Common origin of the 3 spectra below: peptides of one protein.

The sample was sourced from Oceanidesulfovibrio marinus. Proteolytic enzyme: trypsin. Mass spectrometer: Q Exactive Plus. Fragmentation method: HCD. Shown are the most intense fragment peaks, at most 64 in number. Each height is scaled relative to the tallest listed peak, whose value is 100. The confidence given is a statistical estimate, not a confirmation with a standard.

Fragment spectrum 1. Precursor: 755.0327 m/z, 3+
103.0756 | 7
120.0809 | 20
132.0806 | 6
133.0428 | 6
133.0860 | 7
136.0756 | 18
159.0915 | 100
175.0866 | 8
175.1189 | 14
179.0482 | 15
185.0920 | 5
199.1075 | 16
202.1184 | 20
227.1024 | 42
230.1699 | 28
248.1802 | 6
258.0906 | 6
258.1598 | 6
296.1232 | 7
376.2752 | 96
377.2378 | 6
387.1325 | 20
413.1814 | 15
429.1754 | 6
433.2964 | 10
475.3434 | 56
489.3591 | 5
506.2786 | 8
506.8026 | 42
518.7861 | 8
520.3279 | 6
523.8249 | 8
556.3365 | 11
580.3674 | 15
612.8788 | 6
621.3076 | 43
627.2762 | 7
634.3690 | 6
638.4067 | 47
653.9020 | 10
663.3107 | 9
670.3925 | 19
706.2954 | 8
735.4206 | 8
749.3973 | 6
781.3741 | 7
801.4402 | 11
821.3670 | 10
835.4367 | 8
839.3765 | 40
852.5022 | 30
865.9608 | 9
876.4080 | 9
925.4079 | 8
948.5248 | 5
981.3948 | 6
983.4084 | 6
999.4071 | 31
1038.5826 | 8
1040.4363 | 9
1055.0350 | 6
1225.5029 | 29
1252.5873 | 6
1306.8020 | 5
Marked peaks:
* 376.2752 = y1+ +K[+229.1629]
* 475.3434 = y2+ +V
* 638.4067 = y3+ +Y
* 852.5022 = y5+ +VD
* 1038.5826 = y6+ +W
* 377.2378 = b1+ +[+229.1629]-F
* 506.2786 = b2+ +E
* 621.3076 = b3+ +D
* 839.3765 = b4+ +W[+31.9898]
* 999.4071 = b5+ +C[+57.0215]
* 1225.5029 = b7+ +PE
* 735.4206 = y4-H2O+
* 821.3670 = b4-H2O+
* 981.3948 = b5-H2O+
* 199.1075 = internal-PE-CO
* 227.1024 = internal-PE
* 258.0906 = internal-C[+57.0215]P
* 387.1325 = internal-C[+57.0215]PE
* 413.1814 = internal-PEW
* 627.2762 = internal-PEWVD
* 120.0809 = Imm-F
* 133.0428 = Imm-C(cam)
* 136.0756 = Imm-Y
* 159.0915 = Imm-W
* 230.1699 = whole tag
Leading candidate: [+229.1629]-FEDW[+31.9898]C[+57.0215]PEWVDYVK[+229.1629]
Confidence: highly likely, 90%
Alternatives: n/a

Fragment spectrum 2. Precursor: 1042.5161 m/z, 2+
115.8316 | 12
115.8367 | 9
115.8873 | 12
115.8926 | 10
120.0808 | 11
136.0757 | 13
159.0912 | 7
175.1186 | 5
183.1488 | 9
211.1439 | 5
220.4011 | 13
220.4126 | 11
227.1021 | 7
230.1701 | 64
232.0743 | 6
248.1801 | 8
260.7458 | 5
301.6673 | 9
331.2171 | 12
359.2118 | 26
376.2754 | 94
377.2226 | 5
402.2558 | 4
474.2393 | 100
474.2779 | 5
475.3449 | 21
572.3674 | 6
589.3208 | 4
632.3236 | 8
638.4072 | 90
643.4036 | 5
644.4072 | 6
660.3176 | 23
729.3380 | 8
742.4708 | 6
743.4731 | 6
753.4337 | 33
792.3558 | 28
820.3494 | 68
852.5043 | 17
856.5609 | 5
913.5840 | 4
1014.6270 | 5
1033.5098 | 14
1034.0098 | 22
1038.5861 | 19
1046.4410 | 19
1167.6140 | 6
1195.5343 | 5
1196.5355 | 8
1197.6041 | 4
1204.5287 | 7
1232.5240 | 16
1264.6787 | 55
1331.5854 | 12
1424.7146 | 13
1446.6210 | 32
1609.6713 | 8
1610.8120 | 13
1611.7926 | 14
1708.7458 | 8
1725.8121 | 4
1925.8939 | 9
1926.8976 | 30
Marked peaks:
* 376.2754 = y1+ +K[+229.1629]
* 475.3449 = y2+ +V
* 638.4072 = y3+ +Y
* 753.4337 = y4+ +D
* 852.5043 = y5+ +V
* 1038.5861 = y6+ +W
* 1167.6140 = y7+ +E
* 1264.6787 = y8+ +P
* 1424.7146 = y9+ +C[+57.0215]
* 1725.8121 = y11+ +DW
* 359.2118 = b1+ +[+229.1629]-E
* 474.2393 = b2+ +D
* 660.3176 = b3+ +W
* 820.3494 = b4+ +C[+57.0215]
* 1046.4410 = b6+ +PE
* 1232.5240 = b7+ +W
* 1331.5854 = b8+ +V
* 1446.6210 = b9+ +D
* 1609.6713 = b10+ +Y
* 1708.7458 = b11+ +V
* 331.2171 = a1+
* 632.3236 = a3+
* 792.3558 = a4+
* 1204.5287 = a7+
* 1033.5098 = precursor-H2O++
* 1034.0098 = precursor-NH3++
* 227.1021 = internal-PE
* 136.0757 = Imm-Y
* 159.0912 = Imm-W
* 230.1701 = whole tag
Leading candidate: [+229.1629]-EDWC[+57.0215]PEWVDYVK[+229.1629]
Confidence: almost certain, 99%
Alternatives: n/a

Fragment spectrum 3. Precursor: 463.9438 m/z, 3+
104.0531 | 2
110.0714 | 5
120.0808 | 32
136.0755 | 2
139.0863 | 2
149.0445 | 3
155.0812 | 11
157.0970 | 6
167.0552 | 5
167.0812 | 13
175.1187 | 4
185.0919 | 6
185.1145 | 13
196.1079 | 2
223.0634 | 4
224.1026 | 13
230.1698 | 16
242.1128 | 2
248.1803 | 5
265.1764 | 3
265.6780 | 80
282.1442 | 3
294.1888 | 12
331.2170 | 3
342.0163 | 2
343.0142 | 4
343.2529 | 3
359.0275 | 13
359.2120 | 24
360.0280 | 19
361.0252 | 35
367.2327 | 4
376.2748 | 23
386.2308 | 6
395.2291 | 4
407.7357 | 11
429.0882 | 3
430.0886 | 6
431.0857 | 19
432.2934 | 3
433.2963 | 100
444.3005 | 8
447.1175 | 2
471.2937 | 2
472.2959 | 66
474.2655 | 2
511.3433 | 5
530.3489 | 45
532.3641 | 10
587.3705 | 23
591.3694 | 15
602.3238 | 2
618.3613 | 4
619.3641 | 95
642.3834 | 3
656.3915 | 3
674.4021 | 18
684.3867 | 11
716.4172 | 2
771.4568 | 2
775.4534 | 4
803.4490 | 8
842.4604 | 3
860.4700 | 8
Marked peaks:
* 376.2748 = y1+ +K[+229.1629]
* 433.2963 = y2+ +G
* 530.3489 = y3+ +P
* 265.6780 = y3++
* 587.3705 = y4+ +G
* 294.1888 = y4++
* 674.4021 = y5+ +S
* 771.4568 = y6+ +P
* 386.2308 = y6++
* 359.2120 = b1+ +[+229.1629]-E
* 472.2959 = b2+ +L
* 619.3641 = b3+ +F
* 716.4172 = b4+ +P
* 803.4490 = b5+ +S
* 860.4700 = b6+ +G
* 656.3915 = y5-H2O+
* 842.4604 = b6-H2O+
* 331.2170 = a1+
* 444.3005 = a2+
* 591.3694 = a3+
* 775.4534 = a5+
* 155.0812 = internal-GP
* 157.0970 = internal-PS-CO
* 167.0812 = internal-PS-H2O
* 185.0919 = internal-PS
* 224.1026 = internal-PSG-H2O
* 242.1128 = internal-PSG
* 120.0808 = Imm-F
* 230.1698 = whole tag
Leading candidate: [+229.1629]-ELFPSGPGK[+229.1629]
Confidence: almost certain, 99%
Alternatives: n/a

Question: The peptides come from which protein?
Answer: Sulfite reductase (tusE, A0A6P1ZFL0).

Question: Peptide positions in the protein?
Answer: FEDWCPEWVDYVK (22-34), EDWCPEWVDYVK (23-34), ELFPSGPGK (82-90).

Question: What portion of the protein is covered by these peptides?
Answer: 21%, that is 22 of 105 residues.